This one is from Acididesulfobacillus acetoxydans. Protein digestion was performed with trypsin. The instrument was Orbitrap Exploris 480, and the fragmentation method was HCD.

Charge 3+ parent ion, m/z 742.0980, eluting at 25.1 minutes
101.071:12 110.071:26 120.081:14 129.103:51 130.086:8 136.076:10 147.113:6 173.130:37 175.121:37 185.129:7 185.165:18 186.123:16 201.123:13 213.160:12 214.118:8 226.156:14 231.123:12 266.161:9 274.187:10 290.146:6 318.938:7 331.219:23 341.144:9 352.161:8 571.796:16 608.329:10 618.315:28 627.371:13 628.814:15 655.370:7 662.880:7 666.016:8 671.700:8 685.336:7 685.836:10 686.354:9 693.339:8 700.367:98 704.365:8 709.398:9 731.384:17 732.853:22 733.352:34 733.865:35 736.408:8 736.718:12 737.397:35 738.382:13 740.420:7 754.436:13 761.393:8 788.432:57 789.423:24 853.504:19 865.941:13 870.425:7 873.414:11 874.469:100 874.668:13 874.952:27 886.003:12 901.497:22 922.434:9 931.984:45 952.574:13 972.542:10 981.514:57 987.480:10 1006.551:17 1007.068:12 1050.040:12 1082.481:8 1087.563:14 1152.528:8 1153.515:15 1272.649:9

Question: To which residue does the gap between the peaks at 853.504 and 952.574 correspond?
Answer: The difference is 99.070, which corresponds to valine (V), residue mass 99.068.

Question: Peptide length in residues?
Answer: It contains 22 residues.

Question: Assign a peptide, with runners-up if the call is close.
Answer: VLDKANIVVGKDALGLSGAEVR
ID confidence: 99%

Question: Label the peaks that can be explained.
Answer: y1 (175.121), a2 (185.165), b2 (213.160), y2 (274.187), y12 2+ (608.329), y6 (618.315), y7 (731.384), p-NH3 3+ (736.408), b7 (754.436), y8 (788.432), b8 (853.504), y9 (901.497), b9 (952.574), y10 (972.542), y20 2+ (1006.551), y11 (1087.563)

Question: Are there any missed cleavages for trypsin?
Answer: 2, on the C-terminal side of K4 and K11.

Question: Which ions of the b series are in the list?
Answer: b2, b7, b8 and b9.

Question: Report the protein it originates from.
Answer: Type II secretion system protein E (DEACI_1506, A0A8S0VX44), residues 411 to 432.

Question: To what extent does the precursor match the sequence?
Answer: Using the theoretical m/z of 742.0935, one obtains an error of +6.1 ppm.